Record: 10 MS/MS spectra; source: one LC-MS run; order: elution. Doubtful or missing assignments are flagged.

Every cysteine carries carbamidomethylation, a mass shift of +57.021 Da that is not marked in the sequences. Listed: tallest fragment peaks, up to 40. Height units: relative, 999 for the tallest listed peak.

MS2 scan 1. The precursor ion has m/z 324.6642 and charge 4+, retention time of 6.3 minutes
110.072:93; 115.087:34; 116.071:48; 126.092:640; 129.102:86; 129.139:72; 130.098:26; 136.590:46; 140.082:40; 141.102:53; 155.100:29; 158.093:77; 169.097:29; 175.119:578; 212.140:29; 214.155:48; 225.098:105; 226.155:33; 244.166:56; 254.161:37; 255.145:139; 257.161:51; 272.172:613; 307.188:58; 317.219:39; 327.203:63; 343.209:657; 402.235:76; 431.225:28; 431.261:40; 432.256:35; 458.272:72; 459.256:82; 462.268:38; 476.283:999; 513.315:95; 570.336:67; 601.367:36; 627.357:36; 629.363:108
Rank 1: LSHVTGDSSHQK (prob. 0.60); alternatively anything else (prob. 0.40)
Precursor neutral mass: 1294.628 Da
Assignments: 129.102 [y1-H2O]; 257.161 [y2-H2O]; 110.072 [immonium H]

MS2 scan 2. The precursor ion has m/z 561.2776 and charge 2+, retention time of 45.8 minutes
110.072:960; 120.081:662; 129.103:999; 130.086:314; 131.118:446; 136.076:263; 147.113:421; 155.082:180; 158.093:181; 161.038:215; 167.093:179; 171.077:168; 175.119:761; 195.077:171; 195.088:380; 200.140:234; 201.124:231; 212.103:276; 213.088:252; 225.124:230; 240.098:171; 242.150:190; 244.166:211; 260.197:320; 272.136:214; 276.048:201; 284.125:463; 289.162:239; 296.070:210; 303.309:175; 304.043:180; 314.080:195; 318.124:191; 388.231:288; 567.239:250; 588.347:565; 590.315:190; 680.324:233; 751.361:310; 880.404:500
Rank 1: LQEALTMCR (prob. 0.99)
Cleavages seen: 5 of 8 | Precursor neutral mass: 1120.541 Da
Assignments: 175.119 [y1]; 567.239 [y4]; 284.125 [y4(2+)]; 680.324 [y5]; 751.361 [y6]; 880.404 [y7]; 242.150 [b2]; 158.093 [y1-NH3]; 318.124 [y2-NH3]; 225.124 [b2-NH3]

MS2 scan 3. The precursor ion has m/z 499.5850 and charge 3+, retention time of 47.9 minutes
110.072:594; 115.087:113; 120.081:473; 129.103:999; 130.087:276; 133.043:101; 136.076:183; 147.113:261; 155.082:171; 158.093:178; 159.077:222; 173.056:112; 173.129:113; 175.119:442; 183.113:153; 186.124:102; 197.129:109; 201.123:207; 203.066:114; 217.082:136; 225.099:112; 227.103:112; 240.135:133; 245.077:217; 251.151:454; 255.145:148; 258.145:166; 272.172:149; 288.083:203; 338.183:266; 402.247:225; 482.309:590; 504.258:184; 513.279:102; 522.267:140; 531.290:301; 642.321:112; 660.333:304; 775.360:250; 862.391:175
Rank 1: LHSPSLSDEENLR (prob. 0.99)
Cleavages seen: 9 of 12 | Species: Mus musculus | Precursor neutral mass: 1495.733 Da
Assignments: 175.119 [y1]; 402.247 [y3]; 531.290 [y4]; 660.333 [y5]; 775.360 [y6]; 862.391 [y7]; 251.151 [b2]; 338.183 [b3]; 522.267 [b5]; 158.093 [y1-NH3]; 513.279 [y4-H2O]; 642.321 [y5-H2O]; 504.258 [b5-H2O]; 110.072 [immonium H]

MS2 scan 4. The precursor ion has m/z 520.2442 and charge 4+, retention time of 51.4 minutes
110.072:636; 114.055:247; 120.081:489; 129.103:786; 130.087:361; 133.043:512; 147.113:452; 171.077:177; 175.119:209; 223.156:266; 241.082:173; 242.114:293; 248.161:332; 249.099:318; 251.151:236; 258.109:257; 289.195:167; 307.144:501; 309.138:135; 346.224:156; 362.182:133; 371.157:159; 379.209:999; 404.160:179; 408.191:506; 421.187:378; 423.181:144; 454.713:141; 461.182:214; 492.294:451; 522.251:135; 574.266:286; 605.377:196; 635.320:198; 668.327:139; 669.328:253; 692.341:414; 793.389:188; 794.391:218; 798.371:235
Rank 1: KGCDLISTPDQDHTDFTK (prob. 0.60); alternatively anything else (prob. 0.40)
Precursor neutral mass: 2076.948 Da
Assignments: 147.113 [y1]; 248.161 [y2]; 461.182 [b4]; 574.266 [b5]; 129.103 [y1-H2O]; 130.087 [y1-NH3]; 669.328 [b6-H2O]; 110.072 [immonium H]; 120.081 [immonium F]; 133.043 [immonium C(cam)]

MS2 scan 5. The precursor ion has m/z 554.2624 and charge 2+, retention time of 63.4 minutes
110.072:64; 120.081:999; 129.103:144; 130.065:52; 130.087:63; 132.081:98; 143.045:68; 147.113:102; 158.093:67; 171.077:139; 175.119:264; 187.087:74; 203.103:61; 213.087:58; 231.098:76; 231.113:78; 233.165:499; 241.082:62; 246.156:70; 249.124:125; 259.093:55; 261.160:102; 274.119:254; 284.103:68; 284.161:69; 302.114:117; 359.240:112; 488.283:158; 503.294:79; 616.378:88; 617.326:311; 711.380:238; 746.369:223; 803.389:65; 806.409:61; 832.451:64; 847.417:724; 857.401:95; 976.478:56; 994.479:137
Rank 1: DWVQETMAK (prob. 0.90)
Cleavages seen: 2 of 8 | Species: Mus musculus | Precursor neutral mass: 1106.510 Da
Assignments: 147.113 [y1]; 806.409 [y7]; 302.114 [b2]; 129.103 [y1-H2O]; 130.087 [y1-NH3]; 284.103 [b2-H2O]; 274.119 [a2]

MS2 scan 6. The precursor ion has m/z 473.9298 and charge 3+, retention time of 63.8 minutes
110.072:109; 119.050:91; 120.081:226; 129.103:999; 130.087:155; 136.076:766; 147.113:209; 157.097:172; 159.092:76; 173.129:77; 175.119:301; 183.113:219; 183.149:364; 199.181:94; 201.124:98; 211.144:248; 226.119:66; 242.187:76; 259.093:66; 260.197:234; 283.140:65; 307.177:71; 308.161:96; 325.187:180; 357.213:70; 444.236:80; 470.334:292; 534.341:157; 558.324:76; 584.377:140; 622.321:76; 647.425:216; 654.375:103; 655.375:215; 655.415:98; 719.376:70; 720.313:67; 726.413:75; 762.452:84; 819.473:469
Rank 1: LKDMNYANPIIK (prob. 0.99)
Cleavages seen: 7 of 11 | Species: Mus musculus | Precursor neutral mass: 1418.768 Da
Assignments: 147.113 [y1]; 260.197 [y2]; 470.334 [y4]; 584.377 [y5]; 655.415 [y6]; 242.187 [b2]; 357.213 [b3]; 129.103 [y1-H2O]; 130.087 [y1-NH3]; 283.140 [int. ANP]; 325.187 [int. NPI]; 136.076 [immonium Y]
Likely interfering peptide: KGDIFLVR (2+, m/z 474.29): 175.119 [y1]; 534.341 [y4]; 647.425 [y5]; 762.452 [y6]; 819.473 [y7]

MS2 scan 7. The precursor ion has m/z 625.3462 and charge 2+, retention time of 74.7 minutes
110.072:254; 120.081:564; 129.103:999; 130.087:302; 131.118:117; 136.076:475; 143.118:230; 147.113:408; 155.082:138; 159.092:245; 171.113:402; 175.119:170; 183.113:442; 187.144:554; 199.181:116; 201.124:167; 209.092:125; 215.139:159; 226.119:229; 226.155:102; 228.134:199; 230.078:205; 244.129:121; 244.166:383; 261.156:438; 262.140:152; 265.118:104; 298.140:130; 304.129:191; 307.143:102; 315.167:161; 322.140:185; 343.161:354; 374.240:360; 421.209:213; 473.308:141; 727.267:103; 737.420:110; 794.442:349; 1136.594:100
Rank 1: LGGDLGTYVINK (prob. 0.99)
Cleavages seen: 10 of 11 | Species: Mus musculus | Precursor neutral mass: 1248.678 Da
Assignments: 147.113 [y1]; 261.156 [y2]; 374.240 [y3]; 473.308 [y4]; 737.420 [y6]; 794.442 [y7]; 1136.594 [y11]; 171.113 [b2]; 228.134 [b3]; 343.161 [b4]; 129.103 [y1-H2O]; 130.087 [y1-NH3]; 244.129 [y2-NH3]; 143.118 [a2]; 315.167 [a4]; 230.078 [int. GGD]; 304.129 [int. GTY-H2O]; 322.140 [int. GTY]; 421.209 [int. GTYV]; 136.076 [immonium Y]

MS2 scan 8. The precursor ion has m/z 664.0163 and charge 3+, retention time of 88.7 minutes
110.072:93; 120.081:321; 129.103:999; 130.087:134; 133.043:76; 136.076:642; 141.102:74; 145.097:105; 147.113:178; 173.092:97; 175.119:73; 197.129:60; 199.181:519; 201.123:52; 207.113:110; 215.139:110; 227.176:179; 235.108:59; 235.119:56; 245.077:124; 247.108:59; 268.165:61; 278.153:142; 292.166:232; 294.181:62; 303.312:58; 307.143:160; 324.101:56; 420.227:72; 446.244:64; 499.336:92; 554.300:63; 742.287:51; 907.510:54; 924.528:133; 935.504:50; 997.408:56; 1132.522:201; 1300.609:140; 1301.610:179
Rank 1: LLTAYKPAPGTYCYIMK (prob. 0.90)
Cleavages seen: 6 of 16 | Species: Mus musculus | Precursor neutral mass: 1989.027 Da
Assignments: 147.113 [y1]; 278.153 [y2]; 554.300 [y4]; 1132.522 [y9]; 1300.609 [y11]; 227.176 [b2]; 129.103 [y1-H2O]; 130.087 [y1-NH3]; 199.181 [a2]; 742.287 [int. PGTYCY]; 133.043 [immonium C(cam)]; 136.076 [immonium Y]; 1301.610 [y11 isotope]

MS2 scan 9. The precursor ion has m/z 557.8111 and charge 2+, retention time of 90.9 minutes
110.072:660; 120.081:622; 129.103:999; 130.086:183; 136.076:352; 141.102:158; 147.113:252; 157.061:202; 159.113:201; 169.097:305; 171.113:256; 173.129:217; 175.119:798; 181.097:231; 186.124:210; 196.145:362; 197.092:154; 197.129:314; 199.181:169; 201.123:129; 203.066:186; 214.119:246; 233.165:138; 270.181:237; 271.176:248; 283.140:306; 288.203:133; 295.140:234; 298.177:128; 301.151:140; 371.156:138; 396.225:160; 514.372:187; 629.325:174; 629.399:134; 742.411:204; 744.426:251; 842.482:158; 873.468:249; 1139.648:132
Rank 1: QLEDDLLLR (prob. 0.99)
Cleavages seen: 6 of 8 | Species: Mus musculus | Precursor neutral mass: 1113.608 Da
Assignments: 175.119 [y1]; 288.203 [y2]; 514.372 [y4]; 629.399 [y5]; 744.426 [y6]; 873.468 [y7]; 271.176 [y2-NH3]

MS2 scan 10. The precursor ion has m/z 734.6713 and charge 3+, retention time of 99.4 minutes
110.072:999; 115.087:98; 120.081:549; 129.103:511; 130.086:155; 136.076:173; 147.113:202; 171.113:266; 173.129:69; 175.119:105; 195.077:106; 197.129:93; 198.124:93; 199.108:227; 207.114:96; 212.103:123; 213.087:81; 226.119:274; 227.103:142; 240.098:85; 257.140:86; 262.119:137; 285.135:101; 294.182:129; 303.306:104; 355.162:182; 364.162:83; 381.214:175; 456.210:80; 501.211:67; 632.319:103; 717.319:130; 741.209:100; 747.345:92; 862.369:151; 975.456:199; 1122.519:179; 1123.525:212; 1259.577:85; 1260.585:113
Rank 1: TPQEFNPEHFLDDNHSFK (prob. 0.99)
Cleavages seen: 12 of 17 | Species: Mus musculus | Precursor neutral mass: 2200.992 Da
Assignments: 147.113 [y1]; 294.182 [y2]; 381.214 [y3]; 632.319 [y5]; 747.345 [y6]; 862.369 [y7]; 975.456 [y8]; 1122.519 [y9]; 1259.577 [y10]; 199.108 [b2]; 456.210 [b4]; 717.319 [b6]; 129.103 [y1-H2O]; 130.086 [y1-NH3]; 171.113 [a2]; 198.124 [int. PQ-CO]; 212.103 [int. NP]; 226.119 [int. PQ]; 227.103 [int. PE]; 257.140 [int. HF-CO]; 262.119 [int. FN]; 285.135 [int. HF]; 355.162 [int. PQE]; 364.162 [int. PEH]; 110.072 [immonium H]; 120.081 [immonium F]; 1123.525 [y9 isotope]; 1260.585 [y10 isotope]

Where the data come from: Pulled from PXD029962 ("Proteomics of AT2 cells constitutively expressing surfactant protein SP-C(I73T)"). Sample species: Mus musculus. Sample details: strain: C57BL/6J; material: isolated lung alveolar type 2 cells; genotype: Sftpc I73T knock-in (I73T/CreERT). Digestion of the proteins employed trypsin. Acquisition details: instrument Q Exactive HF, fragmentation HCD.